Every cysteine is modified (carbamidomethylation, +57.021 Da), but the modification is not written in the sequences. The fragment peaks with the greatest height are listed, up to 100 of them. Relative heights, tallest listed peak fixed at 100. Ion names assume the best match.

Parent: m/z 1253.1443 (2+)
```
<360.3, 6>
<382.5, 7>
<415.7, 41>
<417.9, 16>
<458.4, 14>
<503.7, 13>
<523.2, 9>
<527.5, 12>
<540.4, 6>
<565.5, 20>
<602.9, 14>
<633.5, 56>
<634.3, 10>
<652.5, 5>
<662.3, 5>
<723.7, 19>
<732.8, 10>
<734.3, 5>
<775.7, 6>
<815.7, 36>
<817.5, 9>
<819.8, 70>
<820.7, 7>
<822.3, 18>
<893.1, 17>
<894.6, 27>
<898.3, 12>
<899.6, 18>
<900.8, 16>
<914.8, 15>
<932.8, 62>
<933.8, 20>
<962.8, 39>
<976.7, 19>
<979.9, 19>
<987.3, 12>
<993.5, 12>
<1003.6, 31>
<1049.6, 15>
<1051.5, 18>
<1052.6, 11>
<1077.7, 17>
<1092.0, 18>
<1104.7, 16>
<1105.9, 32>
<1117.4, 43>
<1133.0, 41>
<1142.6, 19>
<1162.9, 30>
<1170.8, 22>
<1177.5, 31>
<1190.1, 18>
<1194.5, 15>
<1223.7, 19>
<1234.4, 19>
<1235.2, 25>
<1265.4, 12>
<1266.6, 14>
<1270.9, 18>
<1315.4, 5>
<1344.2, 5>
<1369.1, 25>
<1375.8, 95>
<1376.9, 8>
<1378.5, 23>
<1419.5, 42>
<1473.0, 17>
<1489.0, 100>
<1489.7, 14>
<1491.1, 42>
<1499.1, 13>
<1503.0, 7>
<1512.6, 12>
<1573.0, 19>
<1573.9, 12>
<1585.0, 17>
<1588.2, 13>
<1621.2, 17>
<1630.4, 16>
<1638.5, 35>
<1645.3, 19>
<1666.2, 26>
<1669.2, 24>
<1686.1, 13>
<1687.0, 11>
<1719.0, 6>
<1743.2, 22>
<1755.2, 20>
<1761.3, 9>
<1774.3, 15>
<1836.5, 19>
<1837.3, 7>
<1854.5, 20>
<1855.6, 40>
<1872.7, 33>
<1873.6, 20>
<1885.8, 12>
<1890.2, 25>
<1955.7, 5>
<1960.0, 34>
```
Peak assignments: y5 633.5 | y7 819.8 | y8 932.8 | y9 1003.6 | y10 1133.0 | y12 1375.8 | y13 1489.0 | y14 1588.2 | y18 1960.0 | b14 1503.0 | y5 iso1 634.3 | y7 iso1 820.7 | y8 iso1 933.8 | y12 iso1 1376.9
Call: FLTALAQ(deam)DGVINEEALSVTELDR
Confidence in the match: 75%
Next best: FLTALAQDGVIN(deam)EEALSVTELDR (10%); FLTALAQDGVINEEALSVTELDR via the M+1 peak (5%)
Protein's organism: Homo sapiens

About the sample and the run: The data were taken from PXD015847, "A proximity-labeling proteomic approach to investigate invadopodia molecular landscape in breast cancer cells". Sample species: Homo sapiens. The sample: strain: MDA-MB-231; material: cells; extract: avidin pulldown of biotinylated proteins. The protease here was trypsin. Recorded on LTQ Orbitrap Velos. Low-resolution MS/MS; allow 0.5 m/z on fragment masses.